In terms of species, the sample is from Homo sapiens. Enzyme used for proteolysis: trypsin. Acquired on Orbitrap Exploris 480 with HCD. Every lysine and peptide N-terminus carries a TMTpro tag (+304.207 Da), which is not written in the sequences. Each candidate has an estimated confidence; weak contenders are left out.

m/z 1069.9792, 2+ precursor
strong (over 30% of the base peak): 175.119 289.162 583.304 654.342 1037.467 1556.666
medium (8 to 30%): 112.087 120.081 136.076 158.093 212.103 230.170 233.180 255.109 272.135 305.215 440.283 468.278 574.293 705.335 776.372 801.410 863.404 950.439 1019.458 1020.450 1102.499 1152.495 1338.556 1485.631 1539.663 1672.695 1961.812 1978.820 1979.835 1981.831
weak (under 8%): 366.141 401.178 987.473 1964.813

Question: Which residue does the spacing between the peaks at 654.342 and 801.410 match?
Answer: The gap equals 147.068 and corresponds to phenylalanine (F), which has a residue mass of 147.068.

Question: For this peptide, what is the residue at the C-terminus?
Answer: R, that is, arginine.

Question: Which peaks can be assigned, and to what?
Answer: y1 at 175.119, y2 at 289.162, y5 at 574.293, y6 at 705.335, y7 at 776.372, y8 at 863.404, y9 at 950.439, y10 at 1037.467, y11 at 1152.495, y13 at 1338.556, y14 at 1485.631, y15 at 1556.666, b1 at 468.278, b2 at 583.304, b3 at 654.342, b4 at 801.410, b6 at 987.473, b7 at 1102.499, y1-NH3 at 158.093, y2-NH3 at 272.135, y3-NH3 at 401.178, y10-H2O at 1019.458, y10-NH3 at 1020.450, a1 at 440.283, imm(R-NH3) at 112.087, imm(F) at 120.081, imm(Y) at 136.076, cleaved tag at 305.215

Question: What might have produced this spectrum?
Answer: {"YDAFGEDSSSAMGVENR": 0.99}